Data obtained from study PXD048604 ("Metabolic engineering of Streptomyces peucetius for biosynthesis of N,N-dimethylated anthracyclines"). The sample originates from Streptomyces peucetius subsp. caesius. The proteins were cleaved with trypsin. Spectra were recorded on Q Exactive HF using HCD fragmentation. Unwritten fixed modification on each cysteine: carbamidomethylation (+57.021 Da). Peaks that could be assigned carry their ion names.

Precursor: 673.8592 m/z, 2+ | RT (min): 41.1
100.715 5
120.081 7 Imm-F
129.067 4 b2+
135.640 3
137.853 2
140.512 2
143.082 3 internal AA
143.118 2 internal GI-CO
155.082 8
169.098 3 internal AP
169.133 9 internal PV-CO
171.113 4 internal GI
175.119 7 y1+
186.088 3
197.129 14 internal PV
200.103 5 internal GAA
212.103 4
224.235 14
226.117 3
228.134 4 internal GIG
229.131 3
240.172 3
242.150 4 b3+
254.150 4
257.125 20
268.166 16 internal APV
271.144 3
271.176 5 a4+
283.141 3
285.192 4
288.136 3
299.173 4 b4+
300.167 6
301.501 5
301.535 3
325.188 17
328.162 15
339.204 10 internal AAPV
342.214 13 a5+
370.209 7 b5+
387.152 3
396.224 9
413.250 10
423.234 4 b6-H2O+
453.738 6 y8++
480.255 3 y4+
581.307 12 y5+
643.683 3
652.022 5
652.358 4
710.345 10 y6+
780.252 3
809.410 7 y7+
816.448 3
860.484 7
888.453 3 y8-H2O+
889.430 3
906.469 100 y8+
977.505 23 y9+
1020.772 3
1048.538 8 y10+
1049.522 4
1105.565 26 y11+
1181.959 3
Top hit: AGIGAAPVETFASR - near certain, 99%
Calculated mass: 1345.6990 Da
Precursor error: +3.6 ppm
Share of listed intensity explained: 63%
Cleavages seen: 10 of 13
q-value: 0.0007
Neutral mass: 1345.704 Da
Cleavage: one end was not made by the enzyme
Residues whose order the peaks leave open: A1-G2, F11-S13